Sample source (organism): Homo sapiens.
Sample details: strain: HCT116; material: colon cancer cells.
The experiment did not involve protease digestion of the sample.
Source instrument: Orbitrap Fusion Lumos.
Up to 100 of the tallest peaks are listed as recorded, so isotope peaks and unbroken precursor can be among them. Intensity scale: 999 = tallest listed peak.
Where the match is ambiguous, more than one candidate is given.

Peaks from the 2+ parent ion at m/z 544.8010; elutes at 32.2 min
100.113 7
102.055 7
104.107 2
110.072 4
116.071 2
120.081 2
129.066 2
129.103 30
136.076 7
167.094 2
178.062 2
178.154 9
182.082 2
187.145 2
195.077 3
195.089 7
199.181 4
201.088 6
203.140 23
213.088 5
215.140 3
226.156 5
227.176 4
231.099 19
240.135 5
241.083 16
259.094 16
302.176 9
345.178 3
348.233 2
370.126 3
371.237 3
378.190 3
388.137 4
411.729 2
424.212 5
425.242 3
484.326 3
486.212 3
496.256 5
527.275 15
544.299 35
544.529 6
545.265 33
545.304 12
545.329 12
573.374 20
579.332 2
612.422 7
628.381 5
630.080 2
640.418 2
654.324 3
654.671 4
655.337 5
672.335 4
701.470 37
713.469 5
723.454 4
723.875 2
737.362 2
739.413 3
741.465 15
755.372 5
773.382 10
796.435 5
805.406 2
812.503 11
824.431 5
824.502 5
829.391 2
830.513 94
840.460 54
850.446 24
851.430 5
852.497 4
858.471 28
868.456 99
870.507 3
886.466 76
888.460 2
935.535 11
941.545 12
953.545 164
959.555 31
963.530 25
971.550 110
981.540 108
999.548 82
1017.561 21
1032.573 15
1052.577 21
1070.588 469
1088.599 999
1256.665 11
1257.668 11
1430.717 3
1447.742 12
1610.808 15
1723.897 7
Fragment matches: 203.140 -> y2, 573.374 -> y5, 701.470 -> y6, 830.513 -> y7, 959.555 -> y8, 259.094 -> b2, 388.137 -> b3, 672.335 -> b5, 773.382 -> b6, 886.466 -> b7, 999.548 -> b8, 812.503 -> y7-H2O, 941.545 -> y8-H2O, 241.083 -> b2-H2O, 370.126 -> b3-H2O, 654.324 -> b5-H2O, 755.372 -> b6-H2O, 378.190 -> b6-H2O++, 868.456 -> b7-H2O, 981.540 -> b8-H2O, 102.055 -> a1, 231.099 -> a2, 858.471 -> a7, 971.550 -> a8, 1088.599 -> precursor, 484.326 -> int(RTLI)
Suggested sequence: EEEKRTLIA
How sure: confident, 99%
Runners-up: -
Modified residues: none
Molecular formula: C46H81N13O17
Theoretical neutral mass: 1087.5873 Da
Error: +0.1 ppm
Matched intensity: 60%
Cleavages seen: 8 of 8
Order taken from the database: none